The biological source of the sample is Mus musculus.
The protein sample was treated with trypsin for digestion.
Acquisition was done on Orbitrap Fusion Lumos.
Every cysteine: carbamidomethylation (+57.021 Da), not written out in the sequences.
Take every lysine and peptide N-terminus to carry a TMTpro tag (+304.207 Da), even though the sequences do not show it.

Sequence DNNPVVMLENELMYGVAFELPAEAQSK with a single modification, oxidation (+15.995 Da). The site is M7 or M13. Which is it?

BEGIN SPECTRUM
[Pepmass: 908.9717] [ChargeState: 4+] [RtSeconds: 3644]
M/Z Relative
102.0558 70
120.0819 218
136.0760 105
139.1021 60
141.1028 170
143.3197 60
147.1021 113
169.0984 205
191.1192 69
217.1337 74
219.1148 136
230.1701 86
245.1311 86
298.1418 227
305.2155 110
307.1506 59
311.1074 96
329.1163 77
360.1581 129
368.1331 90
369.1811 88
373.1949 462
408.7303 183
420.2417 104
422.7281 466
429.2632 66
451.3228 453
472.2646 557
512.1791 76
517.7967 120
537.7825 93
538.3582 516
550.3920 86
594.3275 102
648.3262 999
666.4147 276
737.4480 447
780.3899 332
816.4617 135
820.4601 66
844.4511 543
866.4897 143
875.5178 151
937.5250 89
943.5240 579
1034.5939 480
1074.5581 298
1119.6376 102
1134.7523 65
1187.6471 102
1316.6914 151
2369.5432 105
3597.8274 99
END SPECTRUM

The peptide is DNNPVVMLENELM[Oxidation]YGVAFELPAEAQSK, with the modification on M13. Agreement with b7 at 1074.5581, b8 at 1187.6471 and b9 at 1316.6914 is found for M13 but not for M7.

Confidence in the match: confident, 99%
Labelled peaks: 648.33: b3, 943.52: b6, 844.45: b5, 538.36: y2, 1034.59: y7, 451.32: y1, 737.45: y4, 1074.56: b7, 666.41: y3, 298.14: PAE internal, 120.08: imm F, 169.10: PA internal, 141.10: PA-28 internal, 1316.69: b9, 866.49: y5, 219.11: AF internal, 816.46: a5, 517.80: y7^2+, 305.22: cleaved tag, 136.08: imm Y, 420.24: b1, 1187.65: b8, 311.11: M[Oxidation]Y internal, 937.53: y6, 369.18: PAEA internal, 245.13: ML internal, 102.06: imm E, 191.12: AF-28 internal